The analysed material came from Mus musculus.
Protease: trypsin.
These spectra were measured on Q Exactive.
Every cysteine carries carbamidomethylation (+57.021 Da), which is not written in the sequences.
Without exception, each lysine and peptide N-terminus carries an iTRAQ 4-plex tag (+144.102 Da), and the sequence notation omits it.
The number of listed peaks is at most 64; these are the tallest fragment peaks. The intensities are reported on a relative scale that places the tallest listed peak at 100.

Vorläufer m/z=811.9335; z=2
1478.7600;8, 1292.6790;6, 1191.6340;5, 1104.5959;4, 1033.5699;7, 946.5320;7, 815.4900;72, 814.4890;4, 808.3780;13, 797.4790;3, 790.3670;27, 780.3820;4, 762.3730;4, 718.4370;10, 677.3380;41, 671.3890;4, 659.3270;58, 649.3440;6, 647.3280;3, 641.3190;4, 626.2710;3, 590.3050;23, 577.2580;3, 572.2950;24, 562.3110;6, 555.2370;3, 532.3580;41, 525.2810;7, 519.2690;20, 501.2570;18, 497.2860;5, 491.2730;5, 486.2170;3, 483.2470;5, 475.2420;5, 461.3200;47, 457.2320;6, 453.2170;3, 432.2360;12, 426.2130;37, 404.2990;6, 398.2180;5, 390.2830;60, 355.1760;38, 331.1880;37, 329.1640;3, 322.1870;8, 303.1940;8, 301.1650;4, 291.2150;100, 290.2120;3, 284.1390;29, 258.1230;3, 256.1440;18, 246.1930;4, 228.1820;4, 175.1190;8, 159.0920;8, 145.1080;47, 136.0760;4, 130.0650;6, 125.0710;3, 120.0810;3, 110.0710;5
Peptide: WTSASMPWAAVK, confident
Modified residues: only the fixed ones; Monoisotopic mass: 1621.8530 Da; Precursor error: -0.4 ppm; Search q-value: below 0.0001; Protein: Isoaspartyl peptidase/L-asparaginase (Asrgl1, Q8C0M9); Observed mass: 1621.852 Da; Residues whose order the peaks leave open: none
Annotation:
y_1: 291.2150
y_2: 390.2830
y_3: 461.3200
y_4: 532.3580
y_5: 718.4370
y_6: 815.4900
y_7: 946.5320
y_8: 1033.5699
y_9: 1104.5959
y_10: 1191.6340
y_11: 1292.6790
b_1: 331.1880
b_2: 432.2360
b_3: 519.2690
b_4: 590.3050
b_5: 677.3380
b_6: 808.3780
b_3-H2O: 501.2570
b_4-H2O: 572.2950
b_5-H2O: 659.3270
b_6-H2O: 790.3670
a_1: 303.1940
a_3: 491.2730
a_4: 562.3110
a_5: 649.3440
a_6: 780.3820
int(PW-CO): 256.1440
int(WA): 258.1230
int(PW): 284.1390
int(PWA): 355.1760
int(PWAA): 426.2130
int(MPWA): 486.2170
int(PWAAV): 525.2810
immonium W: 159.0920
intact tag: 145.1080